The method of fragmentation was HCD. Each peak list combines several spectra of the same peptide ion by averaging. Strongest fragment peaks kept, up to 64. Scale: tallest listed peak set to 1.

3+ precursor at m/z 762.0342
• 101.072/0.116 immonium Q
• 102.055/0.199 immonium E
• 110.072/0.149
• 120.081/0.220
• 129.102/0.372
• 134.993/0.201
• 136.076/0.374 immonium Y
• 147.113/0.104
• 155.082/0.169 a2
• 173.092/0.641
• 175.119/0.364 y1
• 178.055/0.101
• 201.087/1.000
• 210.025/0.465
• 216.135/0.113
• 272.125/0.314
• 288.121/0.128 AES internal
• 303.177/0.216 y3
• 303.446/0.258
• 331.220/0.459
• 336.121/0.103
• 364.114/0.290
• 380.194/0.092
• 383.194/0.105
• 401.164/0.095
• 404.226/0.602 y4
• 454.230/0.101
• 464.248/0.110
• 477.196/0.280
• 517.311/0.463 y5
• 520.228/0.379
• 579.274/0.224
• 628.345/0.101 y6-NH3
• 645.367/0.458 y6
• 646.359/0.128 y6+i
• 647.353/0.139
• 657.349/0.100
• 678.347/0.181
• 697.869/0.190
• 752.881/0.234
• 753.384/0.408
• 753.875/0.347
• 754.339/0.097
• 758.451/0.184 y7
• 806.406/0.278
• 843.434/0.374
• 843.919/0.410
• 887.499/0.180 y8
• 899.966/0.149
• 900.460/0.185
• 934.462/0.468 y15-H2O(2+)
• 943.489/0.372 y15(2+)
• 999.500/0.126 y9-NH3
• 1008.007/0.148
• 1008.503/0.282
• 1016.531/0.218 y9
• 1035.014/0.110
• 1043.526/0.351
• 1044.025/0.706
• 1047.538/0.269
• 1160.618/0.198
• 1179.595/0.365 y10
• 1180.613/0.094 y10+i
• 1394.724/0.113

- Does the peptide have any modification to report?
  Yep: cyclisation to pyroglutamate on E1.

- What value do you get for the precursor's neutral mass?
  With 1.00728 as the proton mass, (m/z − 1.00728) × 3 = 2283.081 Da.

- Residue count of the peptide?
  Residue count: 19.

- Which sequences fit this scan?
  E[-18.0106]AESWYQTKYEELQITAGR
Confidence: 0.99